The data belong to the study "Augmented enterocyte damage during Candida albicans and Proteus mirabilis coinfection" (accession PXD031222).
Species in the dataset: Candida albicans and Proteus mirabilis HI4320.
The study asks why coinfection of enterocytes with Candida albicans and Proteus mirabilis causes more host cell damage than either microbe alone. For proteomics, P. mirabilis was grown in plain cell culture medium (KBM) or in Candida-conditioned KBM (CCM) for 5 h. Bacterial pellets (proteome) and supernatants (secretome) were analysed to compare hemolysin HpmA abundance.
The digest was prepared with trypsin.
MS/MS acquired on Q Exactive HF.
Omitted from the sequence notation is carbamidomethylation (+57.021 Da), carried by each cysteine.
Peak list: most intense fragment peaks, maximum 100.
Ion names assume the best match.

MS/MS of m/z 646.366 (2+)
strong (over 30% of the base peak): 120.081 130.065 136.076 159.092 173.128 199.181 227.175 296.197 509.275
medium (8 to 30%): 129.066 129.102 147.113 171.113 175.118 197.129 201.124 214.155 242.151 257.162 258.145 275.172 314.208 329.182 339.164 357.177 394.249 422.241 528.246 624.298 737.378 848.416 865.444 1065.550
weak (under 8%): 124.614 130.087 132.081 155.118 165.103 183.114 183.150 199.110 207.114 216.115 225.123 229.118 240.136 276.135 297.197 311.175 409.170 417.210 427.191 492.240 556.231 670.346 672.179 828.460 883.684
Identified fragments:
y1 147.113
y2 275.172
y3 422.241
y4 509.275
y5 624.298
y6 737.378
y7 865.444
y9 1065.550
b2 227.175
b3 314.208
y1-H2O 129.102
y1-NH3 130.087
y2-H2O 257.162
y2-NH3 258.145
y4-NH3 492.240
y7-NH3 848.416
b3-H2O 296.197
a2 199.181
LS-CO internal 173.128
LS-H2O internal 183.114
LS internal 201.124
IQ-CO internal 214.155
LD internal 229.118
IQ internal 242.151
FQ internal 276.135
SIQ internal 329.182
QLD internal 357.177
imm F 120.081
Best candidate: LLSIQLDSFQK (99%)
Modified residues: none | Formula: C59H98N14O18 | Explained intensity: 67% | Backbone bonds with an ion: 9 of 10 | Protein match: DNA-directed RNA polymerase subunit beta (rpoB, B4EYU9) | Taxon: Proteus mirabilis | Termini: one end was not made by the enzyme | Order not fixed by the main ion series: none